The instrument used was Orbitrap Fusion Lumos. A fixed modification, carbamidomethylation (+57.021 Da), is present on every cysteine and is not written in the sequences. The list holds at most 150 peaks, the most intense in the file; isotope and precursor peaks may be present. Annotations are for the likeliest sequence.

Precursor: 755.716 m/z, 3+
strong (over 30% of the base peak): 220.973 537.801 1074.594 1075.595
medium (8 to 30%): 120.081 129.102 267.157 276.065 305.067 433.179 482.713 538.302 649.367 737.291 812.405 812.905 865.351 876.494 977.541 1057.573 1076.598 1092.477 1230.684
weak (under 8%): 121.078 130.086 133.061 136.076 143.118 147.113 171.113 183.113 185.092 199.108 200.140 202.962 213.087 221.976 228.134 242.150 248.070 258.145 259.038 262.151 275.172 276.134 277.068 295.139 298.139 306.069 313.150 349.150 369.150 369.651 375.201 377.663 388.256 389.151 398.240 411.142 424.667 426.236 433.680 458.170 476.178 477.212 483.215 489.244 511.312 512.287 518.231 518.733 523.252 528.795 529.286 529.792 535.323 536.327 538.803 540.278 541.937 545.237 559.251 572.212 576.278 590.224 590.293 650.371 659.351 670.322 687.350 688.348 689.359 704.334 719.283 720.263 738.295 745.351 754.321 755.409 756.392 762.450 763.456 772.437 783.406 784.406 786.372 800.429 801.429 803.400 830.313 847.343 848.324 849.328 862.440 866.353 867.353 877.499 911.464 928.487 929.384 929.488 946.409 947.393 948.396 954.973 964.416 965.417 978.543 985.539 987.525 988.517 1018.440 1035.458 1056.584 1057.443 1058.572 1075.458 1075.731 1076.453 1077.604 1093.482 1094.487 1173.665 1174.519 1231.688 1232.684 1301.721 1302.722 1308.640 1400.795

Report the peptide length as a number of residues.
Peptide length = 20 residues.

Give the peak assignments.
147.113 y1, 275.172 y2, 388.256 y3, 535.323 y4, 649.367 y5, 762.450 y6, 876.494 y7, 977.541 y8, 1074.594 y9, 537.801 y9 2+, 1173.665 y10, 1230.684 y11, 1301.721 y12, 1400.795 y13, 276.065 b2, 389.151 b3, 476.178 b4, 590.224 b5, 737.291 b6, 865.351 b7, 964.416 b8, 1035.458 b9, 1092.477 b10, 129.102 y1-H2O, 130.086 y1-NH3, 258.145 y2-NH3, 1056.584 y9-H2O, 1057.573 y9-NH3, 528.795 y9-H2O 2+, 529.286 y9-NH3 2+, 458.170 b4-H2O, 572.212 b5-H2O, 719.283 b6-H2O, 720.263 b6-NH3, 847.343 b7-H2O, 848.324 b7-NH3, 946.409 b8-H2O, 947.393 b8-NH3, 1075.458 b10-NH3, 1174.519 b11-NH3, 248.070 a2, 143.118 internal-VA-CO, 171.113 internal-VA, 199.108 internal-PT, 200.140 internal-QV-CO, 228.134 internal-QV, 242.150 internal-LQ, 276.134 internal-FQ, 295.139 internal-PTN-H2O, 313.150 internal-PTN, 349.150 internal-SNF, 375.201 internal-FQV, 426.236 internal-PTNI, 477.212 internal-SNFQ, 489.244 internal-NFQV, 540.278 internal-PTNIN, 687.350 internal-PTNINF, 120.081 imm. F, 277.068 b2 isotope, 529.792 y9-NH3 2+ isotope, 536.327 y4 isotope, 538.302 y9 2+ isotope, 538.803 y9 2+ 2nd isotope, 650.371 y5 isotope, 688.348 internal-PTNINF isotope, 738.295 b6 isotope, 763.456 y6 isotope, 849.328 b7-NH3 isotope, 866.353 b7 isotope, 867.353 b7 2nd isotope, 877.499 y7 isotope, 948.396 b8-NH3 isotope, 965.417 b8 isotope, 978.543 y8 isotope, 1058.572 y9-NH3 isotope, 1075.595 y9 isotope, 1076.453 b10-NH3 isotope, 1076.598 y9 2nd isotope, 1077.604 y9 3rd isotope, 1093.482 b10 isotope, 1094.487 b10 2nd isotope, 1231.688 y11 isotope, 1232.684 y11 2nd isotope, 1302.722 y12 isotope

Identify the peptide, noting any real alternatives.
1. DCLSNFQVAGVPTNINFLQK: near certain

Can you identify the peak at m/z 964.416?
m/z 964.416: b8, the first 8 residues (DCLSNFQV), charge 1+.

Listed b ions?
b2, b3, b4, b5, b6, b7, b8, b9 and b10.

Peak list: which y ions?
y1, y2, y3, y4, y5, y6, y7, y8, y9, y10, y11, y12 and y13.